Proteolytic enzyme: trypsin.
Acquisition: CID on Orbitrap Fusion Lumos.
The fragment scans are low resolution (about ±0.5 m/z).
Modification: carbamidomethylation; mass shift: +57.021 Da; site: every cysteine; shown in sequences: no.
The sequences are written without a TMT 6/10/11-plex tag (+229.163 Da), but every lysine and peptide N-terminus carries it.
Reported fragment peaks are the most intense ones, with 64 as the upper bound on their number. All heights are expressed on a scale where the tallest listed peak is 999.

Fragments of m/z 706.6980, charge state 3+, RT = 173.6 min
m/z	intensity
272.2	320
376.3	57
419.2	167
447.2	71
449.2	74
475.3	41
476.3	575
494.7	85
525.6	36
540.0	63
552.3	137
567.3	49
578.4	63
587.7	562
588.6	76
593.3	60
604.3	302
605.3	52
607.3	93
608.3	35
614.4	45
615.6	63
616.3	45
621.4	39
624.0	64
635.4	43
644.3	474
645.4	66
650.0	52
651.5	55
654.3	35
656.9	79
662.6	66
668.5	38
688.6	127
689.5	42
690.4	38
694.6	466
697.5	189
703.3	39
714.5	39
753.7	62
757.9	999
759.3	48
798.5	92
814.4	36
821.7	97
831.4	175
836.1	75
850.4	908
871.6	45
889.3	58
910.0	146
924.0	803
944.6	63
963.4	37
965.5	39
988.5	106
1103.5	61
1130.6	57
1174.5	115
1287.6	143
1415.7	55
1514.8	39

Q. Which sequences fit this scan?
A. LEEQCVDALQVQGFPR
P(correct): 0.99

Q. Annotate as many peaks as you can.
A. 272.2 [y2] | 419.2 [y3] | 476.3 [y4] | 604.3 [y5] | 703.3 [y6] | 831.4 [y7] | 944.6 [y8] | 1130.6 [y10] | 615.6 [y11++] | 759.3 [y13++] | 889.3 [b5] | 988.5 [b6] | 494.7 [b6++] | 1103.5 [b7] | 552.3 [b7++] | 1174.5 [b8] | 587.7 [b8++] | 1287.6 [b9] | 644.3 [b9++] | 1415.7 [b10] | 1514.8 [b11] | 757.9 [b11++] | 821.7 [b12++] | 850.4 [b13++] | 924.0 [b14++] | 814.4 [y7-NH3] | 607.3 [y11-NH3++] | 635.4 [b9-H2O++] | 605.3 [y5 isotope]

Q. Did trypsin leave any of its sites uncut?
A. Count: 0.

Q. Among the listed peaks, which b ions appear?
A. b5, b6, b7, b8, b9, b10, b11, b12, b13 and b14.

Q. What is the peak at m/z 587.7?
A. Identity of m/z 587.7: b8++ - the first 8 residues (LEEQCVDA), charge 2+.

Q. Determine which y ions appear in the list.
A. y2, y3, y4, y5, y6, y7, y8, y10, y11 and y13.